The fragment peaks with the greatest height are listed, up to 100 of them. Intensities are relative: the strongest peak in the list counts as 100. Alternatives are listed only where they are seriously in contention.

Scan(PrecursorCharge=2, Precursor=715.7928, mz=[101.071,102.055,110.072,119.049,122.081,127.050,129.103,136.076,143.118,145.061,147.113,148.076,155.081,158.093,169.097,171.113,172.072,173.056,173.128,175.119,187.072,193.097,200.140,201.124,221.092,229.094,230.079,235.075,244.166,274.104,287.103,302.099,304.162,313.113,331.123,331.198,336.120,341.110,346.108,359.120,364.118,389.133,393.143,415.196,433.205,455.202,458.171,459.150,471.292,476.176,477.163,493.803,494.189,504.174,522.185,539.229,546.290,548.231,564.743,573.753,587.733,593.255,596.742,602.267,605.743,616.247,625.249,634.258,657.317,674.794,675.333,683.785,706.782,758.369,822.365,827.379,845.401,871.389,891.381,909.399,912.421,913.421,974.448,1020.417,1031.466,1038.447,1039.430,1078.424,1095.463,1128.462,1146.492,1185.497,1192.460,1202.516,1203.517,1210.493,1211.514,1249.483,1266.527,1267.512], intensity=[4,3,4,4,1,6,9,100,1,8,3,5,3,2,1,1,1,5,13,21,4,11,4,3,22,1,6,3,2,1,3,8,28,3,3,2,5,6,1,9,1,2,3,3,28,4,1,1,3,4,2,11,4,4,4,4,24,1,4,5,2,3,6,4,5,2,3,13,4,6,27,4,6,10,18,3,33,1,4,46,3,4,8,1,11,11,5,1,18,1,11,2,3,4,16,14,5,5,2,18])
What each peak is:
m/z 175.12: y1
m/z 304.16: y2
m/z 433.21: y3
m/z 546.29: y4
m/z 675.33: y5
m/z 822.37: y6
m/z 909.40: y7
m/z 455.20: y7(2+)
m/z 1038.45: y8
m/z 1095.46: y9
m/z 548.23: y9(2+)
m/z 1210.49: y10
m/z 605.74: y10(2+)
m/z 1267.51: y11
m/z 634.26: y11(2+)
m/z 221.09: b2
m/z 336.12: b3
m/z 393.14: b4
m/z 522.19: b5
m/z 158.09: y1-NH3
m/z 415.20: y3-H2O
m/z 657.32: y5-H2O
m/z 758.37: y6-CH4SO
m/z 845.40: y7-CH4SO
m/z 891.38: y7-H2O
m/z 974.45: y8-CH4SO
m/z 1031.47: y9-CH4SO
m/z 1078.42: y9-NH3
m/z 539.23: y9-H2O(2+)
m/z 1146.49: y10-CH4SO
m/z 573.75: y10-CH4SO(2+)
m/z 596.74: y10-H2O(2+)
m/z 1203.52: y11-CH4SO
m/z 625.25: y11-H2O(2+)
m/z 504.17: b5-H2O
m/z 1192.46: b11-CH4SO
m/z 193.10: a2
m/z 494.19: a5
m/z 706.78: precursor-H2O(2+)
m/z 145.06: GN(deam)-CO internal
m/z 173.06: GN(deam) internal
m/z 187.07: GE internal
m/z 230.08: GN(deam)G internal
m/z 235.08: SM(ox) internal
m/z 274.10: GES internal
m/z 302.10: N(deam)GE internal
m/z 346.11: ESM(ox)-H2O internal
m/z 359.12: GN(deam)GE internal
m/z 364.12: ESM(ox) internal
m/z 389.13: N(deam)GES internal
m/z 102.06: immonium E
m/z 136.08: immonium Y
Peptide candidates: {"YGN(deam)GESM(ox)ELEER": "very high, 99%"}
Modified residues: deamidation on N3 and oxidation on M7 | Formula: C57H87N15O26S | Calculated mass: 1429.5667 Da | Mass error: +3.0 ppm | Explained intensity: 79% | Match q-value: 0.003 | From protein: Neprilysin-4 (Nep4, Q8T062) | Order not shown by the fragments: none

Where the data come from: Organism: Drosophila melanogaster. Conditions of this sample: material: third instar larvae; genotype: mef2-Gal4 > UAS-Nep4A::roGFP (muscle overexpression of GFP-tagged Nep4); treatment: bait: Nep4A::roGFP; extract: anti-GFP pull-down, on-bead tryptic digest. The proteins underwent trypsin digestion. The data come from Q Exactive.